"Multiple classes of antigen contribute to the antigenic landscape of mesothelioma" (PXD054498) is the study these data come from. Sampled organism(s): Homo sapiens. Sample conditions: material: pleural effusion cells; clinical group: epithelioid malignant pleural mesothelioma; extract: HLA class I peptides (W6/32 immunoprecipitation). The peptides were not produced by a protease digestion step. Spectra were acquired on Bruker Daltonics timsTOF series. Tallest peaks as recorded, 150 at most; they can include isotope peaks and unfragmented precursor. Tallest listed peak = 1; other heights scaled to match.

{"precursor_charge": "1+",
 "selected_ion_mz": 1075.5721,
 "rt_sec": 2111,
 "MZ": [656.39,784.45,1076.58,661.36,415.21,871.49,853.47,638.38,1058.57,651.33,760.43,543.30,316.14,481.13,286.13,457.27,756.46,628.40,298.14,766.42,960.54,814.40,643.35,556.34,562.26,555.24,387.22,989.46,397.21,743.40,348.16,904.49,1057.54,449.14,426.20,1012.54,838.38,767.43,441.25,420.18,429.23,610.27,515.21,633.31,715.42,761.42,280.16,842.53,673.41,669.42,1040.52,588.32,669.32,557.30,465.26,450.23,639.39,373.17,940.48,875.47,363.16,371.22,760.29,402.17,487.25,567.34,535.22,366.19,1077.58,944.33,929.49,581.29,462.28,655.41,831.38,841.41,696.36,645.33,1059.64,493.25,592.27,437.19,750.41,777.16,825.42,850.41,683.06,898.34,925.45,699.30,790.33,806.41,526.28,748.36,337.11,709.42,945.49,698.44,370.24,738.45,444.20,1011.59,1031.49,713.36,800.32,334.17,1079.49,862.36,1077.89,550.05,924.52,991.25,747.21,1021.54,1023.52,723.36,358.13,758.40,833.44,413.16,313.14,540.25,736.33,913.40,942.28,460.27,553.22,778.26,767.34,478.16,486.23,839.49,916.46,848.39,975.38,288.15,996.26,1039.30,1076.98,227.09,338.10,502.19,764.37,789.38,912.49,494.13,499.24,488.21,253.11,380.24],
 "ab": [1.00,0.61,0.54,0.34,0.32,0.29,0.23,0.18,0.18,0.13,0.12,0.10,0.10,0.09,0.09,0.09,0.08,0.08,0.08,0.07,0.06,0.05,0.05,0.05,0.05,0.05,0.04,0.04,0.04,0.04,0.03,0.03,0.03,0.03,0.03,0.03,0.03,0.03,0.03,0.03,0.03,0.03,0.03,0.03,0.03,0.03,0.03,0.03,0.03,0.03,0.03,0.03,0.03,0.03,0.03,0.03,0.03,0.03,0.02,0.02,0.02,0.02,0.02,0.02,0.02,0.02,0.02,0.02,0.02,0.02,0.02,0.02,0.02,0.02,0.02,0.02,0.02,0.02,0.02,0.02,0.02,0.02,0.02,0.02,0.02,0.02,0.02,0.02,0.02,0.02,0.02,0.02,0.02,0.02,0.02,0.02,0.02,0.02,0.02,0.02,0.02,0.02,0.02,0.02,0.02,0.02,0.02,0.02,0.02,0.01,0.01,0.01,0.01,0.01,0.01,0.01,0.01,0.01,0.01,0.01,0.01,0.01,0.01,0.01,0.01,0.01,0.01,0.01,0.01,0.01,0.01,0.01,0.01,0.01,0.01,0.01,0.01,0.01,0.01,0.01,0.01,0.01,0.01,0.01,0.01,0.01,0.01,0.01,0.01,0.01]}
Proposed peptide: DSIVKIQSW - 99%
Molecular formula: C49H78N12O15
Theoretical neutral mass: 1074.5710 Da
Share of listed intensity explained: 56%
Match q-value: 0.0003
Protein: Ras GTPase-activating-like protein IQGAP2 (IQGAP2, Q13576)
Organism: Homo sapiens
Neutral mass: 1074.565 Da
Matched peaks:
420.18  y3
661.36  y5
760.43  y6
960.54  y8
316.14  b3
415.21  b4
543.30  b5
656.39  b6
784.45  b7
871.49  b8
402.17  y3-H2O
643.35  y5-H2O
743.40  y6-NH3
397.21  b4-H2O
526.28  b5-NH3
638.38  b6-H2O
766.42  b7-H2O
853.47  b8-H2O
288.15  a3
387.22  a4
628.40  a6
756.46  a7
1057.54  precursor-H2O
1058.57  precursor-NH3
370.24  int(KIQ)
457.27  int(KIQS)
639.39  b6-H2O isotope
767.43  b7-H2O isotope